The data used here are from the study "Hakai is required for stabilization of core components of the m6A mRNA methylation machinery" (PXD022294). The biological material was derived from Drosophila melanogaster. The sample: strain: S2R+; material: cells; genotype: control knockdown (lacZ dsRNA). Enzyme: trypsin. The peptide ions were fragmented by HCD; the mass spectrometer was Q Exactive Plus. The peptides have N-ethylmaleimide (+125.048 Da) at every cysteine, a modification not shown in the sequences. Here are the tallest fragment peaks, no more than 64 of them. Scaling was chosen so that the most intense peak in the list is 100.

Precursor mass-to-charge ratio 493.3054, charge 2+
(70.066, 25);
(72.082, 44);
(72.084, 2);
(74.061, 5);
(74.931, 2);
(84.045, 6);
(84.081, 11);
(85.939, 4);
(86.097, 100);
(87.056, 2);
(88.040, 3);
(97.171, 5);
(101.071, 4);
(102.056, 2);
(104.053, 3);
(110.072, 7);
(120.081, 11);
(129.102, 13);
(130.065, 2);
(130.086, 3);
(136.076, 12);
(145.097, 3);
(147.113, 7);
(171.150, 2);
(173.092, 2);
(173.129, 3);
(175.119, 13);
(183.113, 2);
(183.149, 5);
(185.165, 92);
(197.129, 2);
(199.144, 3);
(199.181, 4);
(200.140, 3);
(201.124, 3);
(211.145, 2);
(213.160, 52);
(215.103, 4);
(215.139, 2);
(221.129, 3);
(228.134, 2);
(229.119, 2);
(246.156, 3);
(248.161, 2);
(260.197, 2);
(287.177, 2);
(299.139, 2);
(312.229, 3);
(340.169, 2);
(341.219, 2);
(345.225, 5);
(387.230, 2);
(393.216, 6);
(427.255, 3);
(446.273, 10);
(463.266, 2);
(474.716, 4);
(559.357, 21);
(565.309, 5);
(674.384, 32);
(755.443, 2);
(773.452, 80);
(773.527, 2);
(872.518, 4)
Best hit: LVVDLTVAR
Conf.: 0.99
Alternative assignments: none
Monoisotopic mass: 984.5968 Da
Mass error: -0.5 ppm
Matched intensity: 74%
Backbone bonds with an ion: 8 of 8
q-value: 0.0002
Protein: Nucleoprotein TPR (Mgtor, A1Z8P9)
Location: 1555-1563
Protein's organism: Drosophila melanogaster
Neutral mass: 984.596 Da
Order taken from the database: none
Peaks accounted for:
  175.119 y_1+
  246.156 y_2+
  345.225 y_3+
  446.273 y_4+
  559.357 y_5+
  674.384 y_6+
  773.452 y_7+
  387.230 y_7++
  872.518 y_8+
  213.160 b_2+
  312.229 b_3+
  427.255 b_4+
  755.443 y_7-H2O+
  185.165 a_2+
  171.150 VV-CO internal
  173.129 TV-CO internal
  183.113 TV-H2O internal
  197.129 LT-H2O internal
  199.144 VV internal
  201.124 TV internal
  215.103 VD internal
  215.139 LT internal
  229.119 DL internal
  72.082 imm(V)
  74.061 imm(T)
  86.097 imm(L/I)
  88.040 imm(D)